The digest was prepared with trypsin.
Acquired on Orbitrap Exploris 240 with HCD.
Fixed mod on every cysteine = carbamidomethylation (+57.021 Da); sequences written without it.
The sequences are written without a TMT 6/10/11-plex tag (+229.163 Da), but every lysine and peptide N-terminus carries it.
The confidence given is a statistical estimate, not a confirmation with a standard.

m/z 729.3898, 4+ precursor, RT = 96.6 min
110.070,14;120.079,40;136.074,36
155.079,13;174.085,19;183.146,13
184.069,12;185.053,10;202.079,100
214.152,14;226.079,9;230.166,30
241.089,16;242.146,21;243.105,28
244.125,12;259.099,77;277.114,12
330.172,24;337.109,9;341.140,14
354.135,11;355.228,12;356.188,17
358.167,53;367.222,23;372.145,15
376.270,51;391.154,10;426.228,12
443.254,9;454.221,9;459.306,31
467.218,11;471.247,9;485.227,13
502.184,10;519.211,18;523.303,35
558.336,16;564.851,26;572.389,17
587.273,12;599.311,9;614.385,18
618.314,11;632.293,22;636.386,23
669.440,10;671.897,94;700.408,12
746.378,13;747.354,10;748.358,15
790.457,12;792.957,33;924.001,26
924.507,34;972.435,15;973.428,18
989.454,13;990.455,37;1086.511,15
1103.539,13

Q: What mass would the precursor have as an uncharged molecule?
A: Using (m/z − 1.00728) × 4, the mass is 2913.530 Da.

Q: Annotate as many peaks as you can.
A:
ion	m/z
y1	376.270
y2	523.303
y3	636.386
y4^2+	367.222
y5	790.457
b3	558.336
b5	700.408
b7^2+	564.851
b8^2+	614.385
b9^2+	671.897
b11^2+	792.957
b13^2+	924.001
y2-64	459.306
y3-64	572.389
y4-64	669.440
internal-SQAA	358.167
immonium F	120.079
immonium Y	136.074
tag ion	230.166
b13^2+ isotope	924.507

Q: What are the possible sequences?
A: ISQAAAKVDIEFDYDGPLM[Oxidation]K
Confidence: 99%

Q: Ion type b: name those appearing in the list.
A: b3, b5, b7, b8, b9, b11 and b13.

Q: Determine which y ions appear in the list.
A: y1, y2, y3, y4 and y5.

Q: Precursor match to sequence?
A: The computed m/z is 729.4014; the error is therefore -16.0 ppm.